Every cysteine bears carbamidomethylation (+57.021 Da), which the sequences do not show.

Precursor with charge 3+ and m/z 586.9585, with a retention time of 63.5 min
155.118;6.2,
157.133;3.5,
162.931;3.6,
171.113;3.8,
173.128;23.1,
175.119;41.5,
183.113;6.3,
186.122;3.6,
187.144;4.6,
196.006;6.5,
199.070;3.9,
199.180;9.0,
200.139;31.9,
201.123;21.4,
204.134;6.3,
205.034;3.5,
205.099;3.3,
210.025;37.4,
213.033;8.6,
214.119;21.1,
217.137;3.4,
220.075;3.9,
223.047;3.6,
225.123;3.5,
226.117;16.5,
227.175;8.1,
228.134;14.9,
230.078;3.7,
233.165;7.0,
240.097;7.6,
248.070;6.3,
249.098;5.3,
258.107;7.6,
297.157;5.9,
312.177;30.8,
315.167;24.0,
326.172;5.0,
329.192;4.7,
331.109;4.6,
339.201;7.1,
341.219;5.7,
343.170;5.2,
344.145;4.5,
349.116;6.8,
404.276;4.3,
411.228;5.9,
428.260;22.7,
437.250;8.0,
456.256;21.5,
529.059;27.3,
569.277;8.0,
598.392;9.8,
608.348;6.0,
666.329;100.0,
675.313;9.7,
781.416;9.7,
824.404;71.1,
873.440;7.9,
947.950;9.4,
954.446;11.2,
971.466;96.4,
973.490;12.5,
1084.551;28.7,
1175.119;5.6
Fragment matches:
- 175.119: y1 +R
- 312.177: y2 +H
- 569.277: y4 +QE
- 666.329: y5 +P
- 824.404: y7 +GT
- 971.466: y8 +F
- 1084.551: y9 +L
- 248.070: b2 +SC
- 349.116: b3 +T
- 675.313: b6 +VNI
- 954.446: y8-NH3
- 331.109: b3-H2O
- 220.075: a2
- 173.128: int(TV-CO)
- 183.113: int(TV-H2O)
- 186.122: int(VN-CO)
- 199.180: int(IL-CO)
- 200.139: int(NI-CO)
- 201.123: int(TV)
- 214.119: int(VN)
- 226.117: int(PQ)
- 227.175: int(IL)
- 228.134: int(NI)
- 240.097: int(QE-H2O)
- 258.107: int(QE)
- 297.157: int(TVN-H2O)
- 315.167: int(TVN)
- 341.219: int(NIL)
Match: SCTVNILFGTPQEHR
Confidence: 0.99
Formula: C75H119N23O24S; Error: +1.0 ppm; Share of listed intensity explained: 68%; Bond coverage: 9 of 14

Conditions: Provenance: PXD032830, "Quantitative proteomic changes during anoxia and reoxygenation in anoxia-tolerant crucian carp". The study asks how the proteome of the anoxia-tolerant crucian carp responds to anoxia and reoxygenation. Brain, heart and liver from fish kept in normoxia, five days of anoxia, or five days of anoxia plus one day of reoxygenation (six fish per group) were analysed by label-free proteomics. Conditions of this sample: organism: Carassius carassius. The digestion used trypsin. These spectra were measured on Q Exactive.